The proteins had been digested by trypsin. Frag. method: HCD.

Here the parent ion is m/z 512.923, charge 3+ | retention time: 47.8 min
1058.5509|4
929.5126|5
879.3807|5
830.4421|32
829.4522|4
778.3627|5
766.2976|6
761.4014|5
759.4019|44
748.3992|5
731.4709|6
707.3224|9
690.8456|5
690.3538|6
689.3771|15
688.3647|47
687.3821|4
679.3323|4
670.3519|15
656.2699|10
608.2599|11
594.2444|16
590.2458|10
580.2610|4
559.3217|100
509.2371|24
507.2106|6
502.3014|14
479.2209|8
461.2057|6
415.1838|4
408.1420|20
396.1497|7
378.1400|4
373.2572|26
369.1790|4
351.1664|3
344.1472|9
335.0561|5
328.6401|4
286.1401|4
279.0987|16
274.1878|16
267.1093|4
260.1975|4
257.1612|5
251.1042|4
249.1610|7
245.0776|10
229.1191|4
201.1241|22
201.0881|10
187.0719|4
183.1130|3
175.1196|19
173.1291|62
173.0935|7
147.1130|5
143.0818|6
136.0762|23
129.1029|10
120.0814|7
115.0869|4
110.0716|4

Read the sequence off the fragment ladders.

At charge 3+, a precursor m/z of 512.923 gives a neutral mass of 1535.747 Da.

y series, read from the C-terminus, beginning at water plus a proton (19.018):
y1 175.1196: +156.1018 = R
y2 274.1878: +99.0682 = V
y3 373.2572: +99.0694 = V
y4 502.3014: +129.0442 = E
y5 559.3217: +57.0203 = G
y6 688.3647: +129.0430 = maybe E
y7 759.4019: +71.0372 = A
y8 830.4421: +71.0402 = A
y9 929.5126: +99.0705 = V
y10 1058.5509: +129.0383 = E
From the end of the y ladder to the whole peptide (MH+): 478.20 = residues not identified by this step

b ions in order from the N-terminus, measured from a proton (1.007):
b2 201.1241: +200.1168 = maybe L/I + S, or T + V; order not shown
b4 479.2209: +278.0968 = maybe D + Y, or F + M; order not shown
b5 608.2599: +129.0390 = E
b6 707.3224: +99.0625 = V
b7 778.3627: +71.0403 = A

The steps fix <200.1168><278.0968>EVAA<129.0430>GEVVR, where a mass stands for residues that they leave open.

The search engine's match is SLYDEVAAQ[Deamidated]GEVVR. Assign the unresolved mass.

200.1168 = SL (calculated 200.116)
278.0968 = YD (calculated 278.090)
129.0430 = Q[Deamidated] (calculated 129.043)
Peptide mass: 1535.747 Da (calculated).

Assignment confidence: very strong
Peak assignments: 115.0869: int(AA-CO) | 136.0762: immonium Y | 143.0818: int(AA) | 173.0935: int(AQ[Deamidated]-CO) | 173.1291: a2+ | 175.1196: y1+ | 183.1130: b2-H2O+ | 187.0719: int(Q[Deamidated]G) | 201.0881: int(AQ[Deamidated]) | 201.1241: b2+ | 229.1191: int(EV) | 245.0776: int(DE) | 251.1042: int(YD-CO) | 257.1612: y2-NH3+ | 274.1878: y2+ | 279.0987: int(YD) | 286.1401: int(GEV) | 344.1472: int(DEV) | 373.2572: y3+ | 408.1420: int(YDE) | 415.1838: int(DEVA) | 461.2057: b4-H2O+ | 479.2209: b4+ | 502.3014: y4+ | 507.2106: int(YDEV) | 559.3217: y5+ | 580.2610: a5+ | 590.2458: b5-H2O+ | 608.2599: b5+ | 670.3519: y6-H2O+ | 679.3323: a6+ | 688.3647: y6+ | 707.3224: b6+ | 759.4019: y7+ | 778.3627: b7+ | 830.4421: y8+ | 929.5126: y9+ | 1058.5509: y10+